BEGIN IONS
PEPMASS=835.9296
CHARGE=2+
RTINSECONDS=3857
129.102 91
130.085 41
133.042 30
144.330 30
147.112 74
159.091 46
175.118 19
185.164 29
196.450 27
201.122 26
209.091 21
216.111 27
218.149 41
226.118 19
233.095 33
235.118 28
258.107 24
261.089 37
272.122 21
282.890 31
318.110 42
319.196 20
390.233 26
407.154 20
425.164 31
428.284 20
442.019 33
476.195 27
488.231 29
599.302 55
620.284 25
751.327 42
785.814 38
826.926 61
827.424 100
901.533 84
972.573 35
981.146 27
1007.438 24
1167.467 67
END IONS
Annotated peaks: 147.112 = y1 | 218.149 = y2 | 319.196 = y3 | 390.233 = y4 | 901.533 = y9 | 972.573 = y10 | 226.118 = b2 | 129.102 = y1-18 | 130.085 = y1-17 | 201.122 = y2-17 | 209.091 = b2-17 | 425.164 = b4-17 | 826.926 = prec-18(2+) | 827.424 = prec-17(2+)
ID: QPDTQEAPSITLATAK
Probability correct: 90%
Next best: none
PTMs: none
Chemical formula: C71H119N19O27
Matched intensity: 45%
Cleavages seen: 7 of 15
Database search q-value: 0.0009
Source protein: Pinin (pnn, A0A671XCQ9)
Taxon: Sparus aurata
Precursor neutral mass: 1669.845 Da

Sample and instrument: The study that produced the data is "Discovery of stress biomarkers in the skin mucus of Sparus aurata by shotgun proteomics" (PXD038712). Sample species: Sparus aurata. Sample conditions: material: skin mucus; treatment: hypoxia. Digested with trypsin. What were the spectra measured on? Q Exactive.